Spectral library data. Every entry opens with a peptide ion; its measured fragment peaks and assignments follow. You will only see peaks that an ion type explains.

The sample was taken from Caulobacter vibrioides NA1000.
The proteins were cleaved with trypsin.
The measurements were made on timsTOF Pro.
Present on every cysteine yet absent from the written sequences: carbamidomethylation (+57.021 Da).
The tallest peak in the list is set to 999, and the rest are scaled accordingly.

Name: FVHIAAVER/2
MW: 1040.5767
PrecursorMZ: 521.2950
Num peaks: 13
223.154 82 internal-HI-CO
251.148 22 internal-HI
287.131 35 y2-NH3+
366.196 53 b3-H2O+
384.202 454 b3+
403.235 22 y3+
447.761 19 y8++
474.263 19 y4+
497.287 88 b4+
545.301 999 y5+
568.322 49 b5+
658.389 705 y6+
795.444 972 y7+
Chance of being right: 99%

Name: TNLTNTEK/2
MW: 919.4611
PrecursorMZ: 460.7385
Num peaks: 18
216.096 93 b2+
258.144 89 y2-H2O+
276.155 66 y2+
329.181 50 b3+
345.141 64 internal-NTE
359.191 63 y3-H2O+
377.202 281 y3+
412.220 67 b4-H2O+
413.203 59 b4-NH3+
446.189 41 internal-TNTE
473.234 114 y4-H2O+
474.218 92 y4-NH3+
491.245 592 y4+
592.292 999 y5+
687.361 155 y6-H2O+
705.378 964 y6+
802.392 408 y7-NH3+
819.418 253 y7+
Chance of being right: 99%

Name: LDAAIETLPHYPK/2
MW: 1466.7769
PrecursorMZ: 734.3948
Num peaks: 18
235.117 465 internal-PH
243.134 180 internal-IE
258.110 203 internal-DAA
300.154 999 b3+
371.190 503 b4+
398.181 230 internal-PHY
407.230 211 y3+
484.278 180 b5+
544.281 215 y4+
575.817 117 y10-H2O++
641.344 985 y5+
696.358 192 b7-H2O+
754.422 323 y6+
855.467 650 y7+
966.488 196 y8-H2O+
984.517 548 y8+
1061.573 112 b10+
1097.590 520 y9+
Chance of being right: 99%